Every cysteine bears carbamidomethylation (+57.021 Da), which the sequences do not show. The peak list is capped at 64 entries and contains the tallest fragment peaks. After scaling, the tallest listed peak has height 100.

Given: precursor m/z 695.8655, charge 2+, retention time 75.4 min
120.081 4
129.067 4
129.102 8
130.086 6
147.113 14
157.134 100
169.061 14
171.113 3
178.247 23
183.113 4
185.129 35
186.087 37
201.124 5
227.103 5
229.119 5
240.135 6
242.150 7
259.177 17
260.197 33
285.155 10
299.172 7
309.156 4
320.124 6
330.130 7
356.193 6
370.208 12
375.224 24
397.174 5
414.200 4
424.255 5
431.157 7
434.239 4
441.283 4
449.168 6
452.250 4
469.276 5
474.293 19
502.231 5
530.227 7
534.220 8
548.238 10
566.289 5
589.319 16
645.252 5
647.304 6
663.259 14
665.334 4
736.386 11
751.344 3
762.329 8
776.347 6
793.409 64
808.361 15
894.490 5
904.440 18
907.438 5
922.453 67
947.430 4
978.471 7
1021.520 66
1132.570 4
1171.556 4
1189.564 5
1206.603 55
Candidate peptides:
1) AIGQVEGFDVDIK | 99%
Mods: none; Molecular formula: C62H99N15O21; Theoretical neutral mass: 1389.7140 Da; Precursor error: +1.8 ppm; Matched intensity: 75%; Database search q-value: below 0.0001; Neutral mass: 1389.716 Da; Residues whose order the peaks leave open: A1-I2
Fragment matches:
  147.11 y1
  260.20 y2
  375.22 y3
  474.29 y4
  589.32 y5
  736.39 y6
  793.41 y7
  922.45 y8
  1021.52 y9
  1206.60 y11
  185.13 b2
  242.15 b3
  370.21 b4
  469.28 b5
  129.10 y1-H2O
  130.09 y1-NH3
  904.44 y8-H2O
  566.29 y10-H2O++
  1189.56 y11-NH3
  452.25 b5-NH3
  157.13 a2
  441.28 a5
  171.11 internal IG
  186.09 internal GQ
  201.12 internal VE-CO
  229.12 internal VE
  285.16 internal GQV
  299.17 internal IGQ
  320.12 internal GFD
  330.13 internal DVD
  414.20 internal GQVE
  449.17 internal EGFD
  120.08 Imm-F
Likely interfering peptide: TLKEPVPEIVAVGAMDTASR, charge 3, m/z 695.38; its peaks: y4 434.24, y7 751.34, y8 808.36, b8 894.49, y10 978.47

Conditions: Species sampled: Moorella thermoacetica ATCC 39073. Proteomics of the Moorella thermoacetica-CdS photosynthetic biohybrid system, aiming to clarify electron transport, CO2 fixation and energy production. Recorded for this sample: strain: ATCC 39073. The proteins had been digested by trypsin. The instrument was Orbitrap Fusion Lumos, and the fragmentation method was HCD.